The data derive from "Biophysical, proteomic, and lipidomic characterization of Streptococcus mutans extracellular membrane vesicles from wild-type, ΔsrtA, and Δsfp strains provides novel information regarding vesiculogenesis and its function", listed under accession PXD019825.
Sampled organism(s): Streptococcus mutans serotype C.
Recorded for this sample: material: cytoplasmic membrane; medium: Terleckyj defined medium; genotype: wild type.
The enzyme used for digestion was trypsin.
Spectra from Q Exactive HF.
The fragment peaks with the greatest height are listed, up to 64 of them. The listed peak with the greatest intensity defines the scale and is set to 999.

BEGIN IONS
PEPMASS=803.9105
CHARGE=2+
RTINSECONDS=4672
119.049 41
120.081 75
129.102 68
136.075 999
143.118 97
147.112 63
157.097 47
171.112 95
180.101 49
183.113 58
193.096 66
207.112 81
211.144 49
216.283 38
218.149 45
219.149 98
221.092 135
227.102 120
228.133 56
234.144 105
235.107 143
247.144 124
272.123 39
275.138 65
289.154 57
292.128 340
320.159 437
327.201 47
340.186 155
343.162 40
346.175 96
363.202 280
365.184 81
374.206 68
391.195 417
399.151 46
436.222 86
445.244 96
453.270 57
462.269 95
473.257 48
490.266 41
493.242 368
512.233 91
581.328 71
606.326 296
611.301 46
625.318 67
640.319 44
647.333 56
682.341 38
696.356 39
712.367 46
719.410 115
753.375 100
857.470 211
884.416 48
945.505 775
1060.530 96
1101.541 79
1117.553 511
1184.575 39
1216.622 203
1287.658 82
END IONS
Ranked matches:
1. VGYAVGDPEIIGAMSK [very strong]
Mass error: -0.5 ppm; Bonds covered: 13 of 15; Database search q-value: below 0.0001; Source protein: Asparagine--oxo-acid transaminase (aspB, Q8DTM1); Location: 248-263; Order not fixed by the main ion series: V1-G2, P8-E9
Labelled peaks: Imm-Y = 136.08; y9 = 945.51; y11 = 1117.55; b3 = 320.16; b4 = 391.20; y5 = 493.24; internal GYA = 292.13; y6 = 606.33; a4 = 363.20; y12 = 1216.62; internal PEI = 340.19; internal YA = 235.11; internal GY = 221.09; internal PE = 227.10; y7 = 719.41; y2 = 234.14; internal AV-CO = 143.12; y10 = 1060.53; internal AV = 171.11; a5 = 462.27; y4 = 436.22; y13 = 1287.66; internal YA-CO = 207.11; y3 = 365.18; internal PEIIGA = 581.33; a2 = 129.10; internal GY-CO = 193.10; y1 = 147.11; internal PEII = 453.27; internal AVG = 228.13; y9(2+) = 473.26; b2 = 157.10; internal GDPE = 399.15; b5 = 490.27; internal AVGD = 343.16; internal VGD = 272.12